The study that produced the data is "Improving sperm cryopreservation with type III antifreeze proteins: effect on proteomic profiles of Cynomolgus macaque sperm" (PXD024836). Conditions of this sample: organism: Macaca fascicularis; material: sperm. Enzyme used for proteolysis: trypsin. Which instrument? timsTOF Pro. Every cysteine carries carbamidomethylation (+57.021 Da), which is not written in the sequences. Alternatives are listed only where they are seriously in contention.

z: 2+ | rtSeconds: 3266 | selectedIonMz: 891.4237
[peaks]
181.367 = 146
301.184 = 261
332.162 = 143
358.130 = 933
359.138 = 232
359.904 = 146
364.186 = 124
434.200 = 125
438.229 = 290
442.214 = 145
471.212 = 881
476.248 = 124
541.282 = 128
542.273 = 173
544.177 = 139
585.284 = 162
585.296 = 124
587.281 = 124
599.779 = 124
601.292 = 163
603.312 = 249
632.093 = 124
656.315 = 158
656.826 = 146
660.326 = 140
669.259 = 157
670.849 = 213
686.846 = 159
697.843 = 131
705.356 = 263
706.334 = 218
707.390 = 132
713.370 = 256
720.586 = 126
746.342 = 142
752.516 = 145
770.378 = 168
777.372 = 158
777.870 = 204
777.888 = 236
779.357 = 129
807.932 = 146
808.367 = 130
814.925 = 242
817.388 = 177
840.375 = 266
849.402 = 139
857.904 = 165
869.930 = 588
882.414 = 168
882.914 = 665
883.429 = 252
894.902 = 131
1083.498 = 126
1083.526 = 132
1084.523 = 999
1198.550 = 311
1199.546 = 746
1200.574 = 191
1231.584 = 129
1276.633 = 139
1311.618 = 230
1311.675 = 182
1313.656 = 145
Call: [Carbamyl]-NAELIDPSFQWHGPK - long shot
Peak assignments:
mz,ion
358.130,b3
471.212,b4
882.914,precursor-17^2+
1198.550,y10
301.184,y3
883.429,b8
1311.618,y11
777.870,y13^2+ 13C
542.273,y9^2+
882.414,precursor-18^2+
656.315,y11^2+
777.372,y13^2+
1083.526,y9
779.357,b7-17
599.779,y10^2+